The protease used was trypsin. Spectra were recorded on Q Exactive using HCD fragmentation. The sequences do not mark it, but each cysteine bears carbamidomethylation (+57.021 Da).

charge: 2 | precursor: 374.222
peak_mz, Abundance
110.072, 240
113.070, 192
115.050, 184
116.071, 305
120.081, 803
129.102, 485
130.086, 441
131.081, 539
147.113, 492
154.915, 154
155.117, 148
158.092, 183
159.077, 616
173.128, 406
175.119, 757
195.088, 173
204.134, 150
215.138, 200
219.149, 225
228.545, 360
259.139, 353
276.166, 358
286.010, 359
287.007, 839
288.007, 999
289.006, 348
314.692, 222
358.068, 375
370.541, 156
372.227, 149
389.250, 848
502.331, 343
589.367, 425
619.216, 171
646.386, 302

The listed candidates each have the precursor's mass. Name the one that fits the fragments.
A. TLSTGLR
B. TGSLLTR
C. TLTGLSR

B. Matching b and y ions: 3 for A, 7 for B and 3 for C.

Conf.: high, 99%
Matched peaks:
| m/z | ion |
|---|---|
| 389.250 | y_3 |
| 175.119 | y_1 |
| 159.077 | b_2 |
| 131.081 | a_2 |
| 589.367 | y_5 |
| 276.166 | y_2 |
| 259.139 | y_2-NH3 |
| 502.331 | y_4 |
| 646.386 | y_6 |
| 314.692 | y_6-H2O^2+ |
| 158.092 | y_1-NH3 |
| 372.227 | y_3-NH3 |